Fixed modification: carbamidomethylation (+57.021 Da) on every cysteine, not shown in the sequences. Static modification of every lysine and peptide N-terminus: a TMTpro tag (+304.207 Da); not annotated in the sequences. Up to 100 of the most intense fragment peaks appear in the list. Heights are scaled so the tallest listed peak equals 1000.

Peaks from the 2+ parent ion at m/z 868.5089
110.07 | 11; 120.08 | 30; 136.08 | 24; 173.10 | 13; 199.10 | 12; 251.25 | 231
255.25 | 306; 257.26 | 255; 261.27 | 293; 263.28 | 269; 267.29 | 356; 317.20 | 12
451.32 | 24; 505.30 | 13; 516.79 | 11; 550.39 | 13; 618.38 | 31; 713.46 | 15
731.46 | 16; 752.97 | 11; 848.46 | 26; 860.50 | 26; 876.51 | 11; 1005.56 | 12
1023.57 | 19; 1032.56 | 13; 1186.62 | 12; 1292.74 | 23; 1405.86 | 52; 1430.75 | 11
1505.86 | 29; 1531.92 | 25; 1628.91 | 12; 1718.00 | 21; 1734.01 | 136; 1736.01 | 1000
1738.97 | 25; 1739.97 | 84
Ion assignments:
  451.32 y1
  550.39 y2
  713.46 y3
  876.51 y4
  1005.56 y5
  505.30 b2
  618.38 b3
  731.46 b4
  860.50 b5
  1023.57 b6
  1186.62 b7
  1736.01 precursor
  136.08 immonium Y
Match: AELLEYYVK
Assignment confidence: 0.90
Not ruled out: none found
Modified residues: only the fixed ones
Chemical formula: C70[13C]14H132N12[15N]4O22
Matched intensity: 35%
Cleavages seen: 7 of 8
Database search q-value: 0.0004
Residues whose order the peaks leave open: A1-E2

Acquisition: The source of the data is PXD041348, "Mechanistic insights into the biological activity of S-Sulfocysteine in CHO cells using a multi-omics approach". Sample source (organism): Cricetulus griseus. Sample details: run type: fraction series; strain: CHO-K1 GS; material: cells; extract: tryptic peptides, high pH reversed-phase fraction; fraction: fraction 3. The protein sample was treated with trypsin for digestion. Data were collected on timsTOF Pro.